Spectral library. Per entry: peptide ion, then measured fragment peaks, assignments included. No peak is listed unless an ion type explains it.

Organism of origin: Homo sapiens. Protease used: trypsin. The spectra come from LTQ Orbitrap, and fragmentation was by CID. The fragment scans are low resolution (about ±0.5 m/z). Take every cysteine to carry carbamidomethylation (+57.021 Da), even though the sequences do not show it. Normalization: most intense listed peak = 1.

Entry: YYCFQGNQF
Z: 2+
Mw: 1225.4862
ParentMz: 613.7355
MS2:
(448.3 0.159) y4-NH3
(465.2 0.295) y4
(487.3 0.450) b3
(634.3 0.144) b4
(723.4 0.231) y6-NH3
(740.4 0.175) y6
(762.4 1.000) b5
(933.6 0.224) b7
(1044.5 0.135) b8-NH3
(1061.6 0.248) b8
Probability correct: 99%